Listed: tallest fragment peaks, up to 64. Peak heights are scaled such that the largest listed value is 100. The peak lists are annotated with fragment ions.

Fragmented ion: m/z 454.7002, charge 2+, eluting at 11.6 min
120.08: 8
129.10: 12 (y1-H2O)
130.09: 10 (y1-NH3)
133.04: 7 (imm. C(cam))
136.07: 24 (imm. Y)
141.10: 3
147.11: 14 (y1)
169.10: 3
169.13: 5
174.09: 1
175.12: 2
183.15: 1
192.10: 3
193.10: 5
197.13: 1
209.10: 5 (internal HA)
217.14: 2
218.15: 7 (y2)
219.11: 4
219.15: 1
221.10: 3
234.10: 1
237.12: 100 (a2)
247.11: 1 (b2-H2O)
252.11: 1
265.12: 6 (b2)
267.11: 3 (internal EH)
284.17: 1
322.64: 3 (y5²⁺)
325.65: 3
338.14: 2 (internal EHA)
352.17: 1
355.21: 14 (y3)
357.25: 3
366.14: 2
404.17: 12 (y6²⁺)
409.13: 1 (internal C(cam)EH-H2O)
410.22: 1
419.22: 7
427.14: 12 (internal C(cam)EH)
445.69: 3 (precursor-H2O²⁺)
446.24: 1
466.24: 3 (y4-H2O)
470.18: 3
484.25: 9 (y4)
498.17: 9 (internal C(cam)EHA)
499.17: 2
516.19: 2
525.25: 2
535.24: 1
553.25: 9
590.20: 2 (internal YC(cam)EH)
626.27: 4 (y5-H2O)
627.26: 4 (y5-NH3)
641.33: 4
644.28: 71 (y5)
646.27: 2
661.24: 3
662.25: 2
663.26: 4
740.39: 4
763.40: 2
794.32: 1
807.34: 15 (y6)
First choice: TYC(cam)EHAK (high)
Modified residues: carbamidomethylation on C3; Chemical formula: C38H57N11O13S; Precursor error: +0.0 ppm; Cleavages seen: 6 of 6; Protein match: Histone H4 (his-1, P62784); Position in protein: 72-78; Species: Caenorhabditis elegans; Neutral mass: 907.386 Da; Peptide ends: one end was not made by the enzyme

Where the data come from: The material is from Caenorhabditis elegans. Sample conditions: material: embryos; treatment: heat stress (26 °C); extract: GFP-Trap immunoprecipitation. enzyme=trypsin. For these measurements the instrument was Orbitrap Exploris 480 and fragmentation was done by HCD.